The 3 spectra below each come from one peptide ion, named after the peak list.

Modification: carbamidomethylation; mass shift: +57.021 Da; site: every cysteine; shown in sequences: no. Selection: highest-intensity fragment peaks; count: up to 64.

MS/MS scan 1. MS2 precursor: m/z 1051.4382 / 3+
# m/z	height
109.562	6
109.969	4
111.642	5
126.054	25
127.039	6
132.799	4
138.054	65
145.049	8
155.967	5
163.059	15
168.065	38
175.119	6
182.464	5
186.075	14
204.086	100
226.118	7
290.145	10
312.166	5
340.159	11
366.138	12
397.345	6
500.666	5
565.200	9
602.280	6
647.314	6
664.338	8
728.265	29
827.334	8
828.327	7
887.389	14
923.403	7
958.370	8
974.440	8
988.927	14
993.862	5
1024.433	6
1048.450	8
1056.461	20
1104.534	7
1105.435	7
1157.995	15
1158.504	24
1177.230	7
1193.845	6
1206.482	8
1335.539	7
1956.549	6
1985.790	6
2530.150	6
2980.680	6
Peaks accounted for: 175.12 -> y1, 290.15 -> y2, 565.20 -> y4, 728.27 -> y5, 827.33 -> y6, 958.37 -> y7, 1105.44 -> y8, 1206.48 -> y9, 340.16 -> b4, 664.34 -> b7, 647.31 -> b7-NH3, 312.17 -> a4, 138.05 -> oxonium HexNAc fragment, 168.07 -> oxonium HexNAc-2H2O, 186.08 -> oxonium HexNAc-H2O, 204.09 -> oxonium HexNAc, 366.14 -> oxonium HexHexNAc, 1056.46 -> Y0^2, 1158.00 -> Y1^2, 226.12 -> PQ internal, 1158.50 -> Y1^2+i
Match: GPNAPQVNQTFMVYCDDR plus an N-glycan near 1038 Da; its composition is open, taking the precursor as the M+2 isotope peak - 90%

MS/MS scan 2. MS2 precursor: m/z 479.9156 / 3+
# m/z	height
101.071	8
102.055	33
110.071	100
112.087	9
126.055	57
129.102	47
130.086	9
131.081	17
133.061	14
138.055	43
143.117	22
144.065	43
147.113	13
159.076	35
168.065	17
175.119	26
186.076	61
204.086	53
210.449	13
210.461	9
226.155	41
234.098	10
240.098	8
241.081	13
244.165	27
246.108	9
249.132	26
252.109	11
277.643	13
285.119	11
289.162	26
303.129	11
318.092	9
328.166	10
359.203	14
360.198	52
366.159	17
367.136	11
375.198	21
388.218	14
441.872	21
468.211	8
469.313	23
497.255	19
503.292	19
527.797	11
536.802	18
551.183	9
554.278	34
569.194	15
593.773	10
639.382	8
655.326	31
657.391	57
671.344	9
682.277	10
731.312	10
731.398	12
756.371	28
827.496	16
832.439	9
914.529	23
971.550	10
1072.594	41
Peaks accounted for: 147.11 -> y1, 244.17 -> y2, 469.31 -> y4, 657.39 -> y6, 827.50 -> y8, 914.53 -> y9, 971.55 -> y10, 159.08 -> b2, 246.11 -> b3, 303.13 -> b4, 129.10 -> y1-H2O, 130.09 -> y1-NH3, 226.16 -> y2-H2O, 639.38 -> y6-H2O, 285.12 -> b4-H2O, 131.08 -> a2, 138.06 -> oxonium HexNAc fragment, 144.07 -> oxonium HexNAc fragment, 168.07 -> oxonium HexNAc-2H2O, 186.08 -> oxonium HexNAc-H2O, 204.09 -> oxonium HexNAc, 536.80 -> Y0^2, 1072.59 -> Y0
Match: TGSGISTPKPK, carrying O-linked sugar of composition HexNAc1Hex1 (+365.132 Da) at an undetermined site - 90%

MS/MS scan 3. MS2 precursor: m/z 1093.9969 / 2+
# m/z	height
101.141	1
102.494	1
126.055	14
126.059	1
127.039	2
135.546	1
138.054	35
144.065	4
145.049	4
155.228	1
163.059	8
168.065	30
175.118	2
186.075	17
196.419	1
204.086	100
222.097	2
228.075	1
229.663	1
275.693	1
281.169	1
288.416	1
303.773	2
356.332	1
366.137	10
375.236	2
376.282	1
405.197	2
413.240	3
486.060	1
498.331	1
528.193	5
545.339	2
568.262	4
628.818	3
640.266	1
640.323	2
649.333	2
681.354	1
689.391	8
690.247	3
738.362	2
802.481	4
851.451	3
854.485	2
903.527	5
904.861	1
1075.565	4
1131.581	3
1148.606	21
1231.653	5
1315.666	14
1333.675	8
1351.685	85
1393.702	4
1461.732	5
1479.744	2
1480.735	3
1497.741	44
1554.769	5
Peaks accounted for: 175.12 -> y1, 375.24 -> y3, 545.34 -> y5, 689.39 -> y7, 802.48 -> y8, 903.53 -> y9, 138.05 -> oxonium HexNAc fragment, 144.07 -> oxonium HexNAc fragment, 168.07 -> oxonium HexNAc-2H2O, 186.08 -> oxonium HexNAc-H2O, 204.09 -> oxonium HexNAc, 366.14 -> oxonium HexHexNAc, 528.19 -> oxonium Hex2HexNAc, 1148.61 -> Y0, 1351.69 -> Y1, 1497.74 -> Y1+Fuc, 1554.77 -> Y2
Match: N[Glycan:HexNAc2Hex3Fuc1]MTIGSGLLSR - 90%
PTMs: an N-glycan of composition HexNAc2Hex3Fuc1 on N1 | Bond coverage: 6 of 10 | From protein: Uncharacterized protein LOC116289442 (LOC116289442, A0A6P8H761)

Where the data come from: Sample species: Actinia fragacea. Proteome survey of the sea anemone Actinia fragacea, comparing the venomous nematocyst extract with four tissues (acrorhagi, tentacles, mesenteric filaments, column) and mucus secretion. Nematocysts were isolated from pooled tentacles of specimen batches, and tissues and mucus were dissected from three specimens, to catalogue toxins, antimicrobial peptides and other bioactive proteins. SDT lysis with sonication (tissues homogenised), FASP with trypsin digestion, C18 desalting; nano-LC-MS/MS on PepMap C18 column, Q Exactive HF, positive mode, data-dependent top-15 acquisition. The proteins had been digested by trypsin. Note that the instrument was Q Exactive HF.